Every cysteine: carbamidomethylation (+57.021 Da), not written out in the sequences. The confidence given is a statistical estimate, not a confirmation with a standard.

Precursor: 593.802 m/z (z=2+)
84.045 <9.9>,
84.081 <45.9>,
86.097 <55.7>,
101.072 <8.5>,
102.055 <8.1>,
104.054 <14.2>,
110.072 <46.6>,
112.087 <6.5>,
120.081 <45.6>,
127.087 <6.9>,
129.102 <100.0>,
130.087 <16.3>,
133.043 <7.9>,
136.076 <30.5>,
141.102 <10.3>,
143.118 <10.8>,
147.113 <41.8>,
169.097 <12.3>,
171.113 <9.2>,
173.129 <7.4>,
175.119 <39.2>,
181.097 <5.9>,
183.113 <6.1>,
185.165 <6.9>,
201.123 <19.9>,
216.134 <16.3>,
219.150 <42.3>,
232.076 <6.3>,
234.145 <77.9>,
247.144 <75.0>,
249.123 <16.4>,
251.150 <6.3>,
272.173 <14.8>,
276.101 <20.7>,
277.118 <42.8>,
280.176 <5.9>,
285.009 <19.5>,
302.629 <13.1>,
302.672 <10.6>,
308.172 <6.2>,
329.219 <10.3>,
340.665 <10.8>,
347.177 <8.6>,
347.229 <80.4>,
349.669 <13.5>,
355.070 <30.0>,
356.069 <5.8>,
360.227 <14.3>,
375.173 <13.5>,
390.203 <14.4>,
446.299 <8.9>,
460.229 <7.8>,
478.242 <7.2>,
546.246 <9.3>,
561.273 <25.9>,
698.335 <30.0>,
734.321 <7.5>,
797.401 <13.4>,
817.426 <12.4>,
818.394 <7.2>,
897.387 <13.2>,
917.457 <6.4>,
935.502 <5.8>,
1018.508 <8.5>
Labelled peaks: y1 at 175.119 | y4 at 460.229 | y5 at 561.273 | y6 at 698.335 | y6^2+ at 349.669 | y7 at 797.401 | b2 at 277.118 | b3 at 390.203 | y6-18^2+ at 340.665 | a2 at 249.123 | imm(E-18) at 84.045 | imm(L/I) at 86.097 | imm(E) at 102.055 | imm(H) at 110.072 | imm(R-17) at 112.087 | imm(F) at 120.081
Ranking:
- FEIVHTGNNR 99%
Modified residues: none | Chemical formula: C51H79N17O16 | Monoisotopic mass: 1185.5891 Da | Share of listed intensity explained: 29% | Protein match: Filamin (EmuJ_000859700, A0A068YFL8) | Observed mass: 1185.589 Da | Order taken from the database: F1-E2, G7-N9

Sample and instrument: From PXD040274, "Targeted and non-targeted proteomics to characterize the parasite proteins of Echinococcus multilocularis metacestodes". Source species: Echinococcus multilocularis. Recorded for this sample: material: metacestode vesicle tissue; method: nanoLC C18, Q Exactive, data-dependent label-free. The sample was digested using trypsin. Precursor fragmentation: HCD.